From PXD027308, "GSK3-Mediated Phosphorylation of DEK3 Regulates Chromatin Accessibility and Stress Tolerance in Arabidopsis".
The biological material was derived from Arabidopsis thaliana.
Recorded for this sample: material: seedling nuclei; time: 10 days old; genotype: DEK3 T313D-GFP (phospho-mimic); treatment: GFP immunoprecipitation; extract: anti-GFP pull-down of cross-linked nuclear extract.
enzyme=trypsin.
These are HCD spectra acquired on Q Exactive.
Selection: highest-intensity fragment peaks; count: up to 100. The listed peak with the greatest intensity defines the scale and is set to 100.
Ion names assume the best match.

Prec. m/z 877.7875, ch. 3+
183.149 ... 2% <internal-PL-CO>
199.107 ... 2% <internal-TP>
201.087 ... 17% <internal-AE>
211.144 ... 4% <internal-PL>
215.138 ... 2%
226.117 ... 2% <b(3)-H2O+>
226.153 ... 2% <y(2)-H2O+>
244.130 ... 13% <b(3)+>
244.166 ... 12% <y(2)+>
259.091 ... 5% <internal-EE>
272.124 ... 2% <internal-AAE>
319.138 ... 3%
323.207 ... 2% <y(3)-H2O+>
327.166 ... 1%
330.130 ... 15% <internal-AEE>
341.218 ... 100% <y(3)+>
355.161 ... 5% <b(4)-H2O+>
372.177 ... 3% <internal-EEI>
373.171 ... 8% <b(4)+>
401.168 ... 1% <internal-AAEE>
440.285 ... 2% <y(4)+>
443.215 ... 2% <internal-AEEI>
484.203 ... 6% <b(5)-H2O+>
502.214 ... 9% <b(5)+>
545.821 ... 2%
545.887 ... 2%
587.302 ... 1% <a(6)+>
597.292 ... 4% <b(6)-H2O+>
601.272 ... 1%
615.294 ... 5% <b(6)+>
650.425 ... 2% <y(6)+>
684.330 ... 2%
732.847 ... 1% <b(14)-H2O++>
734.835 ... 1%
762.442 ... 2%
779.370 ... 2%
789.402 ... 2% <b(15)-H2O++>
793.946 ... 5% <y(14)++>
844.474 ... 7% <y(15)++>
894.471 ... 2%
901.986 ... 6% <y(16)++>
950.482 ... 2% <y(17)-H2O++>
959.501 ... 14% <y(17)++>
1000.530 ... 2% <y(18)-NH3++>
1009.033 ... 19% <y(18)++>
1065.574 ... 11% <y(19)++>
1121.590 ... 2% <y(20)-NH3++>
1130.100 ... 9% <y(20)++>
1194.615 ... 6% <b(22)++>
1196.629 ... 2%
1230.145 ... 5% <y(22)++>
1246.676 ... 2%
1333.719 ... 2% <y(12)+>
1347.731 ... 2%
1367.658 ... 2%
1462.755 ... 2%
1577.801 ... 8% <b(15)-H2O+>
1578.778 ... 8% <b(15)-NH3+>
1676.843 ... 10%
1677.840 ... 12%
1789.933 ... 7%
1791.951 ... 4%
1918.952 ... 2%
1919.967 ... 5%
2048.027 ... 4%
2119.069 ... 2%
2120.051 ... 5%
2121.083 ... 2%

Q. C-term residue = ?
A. K, lysine.

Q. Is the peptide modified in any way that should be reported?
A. No modification to report.

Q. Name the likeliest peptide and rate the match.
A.
1. TAAEEIVDDTPRPSLEEQPLVPPK (99%)

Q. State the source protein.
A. (thale cress) hypothetical protein (At1g02700, A0A654E6G1), residues 68 to 91; number of other genes with the same peptide: 2.

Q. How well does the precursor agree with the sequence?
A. We calculate m/z 877.7886, so the error is -1.2 ppm.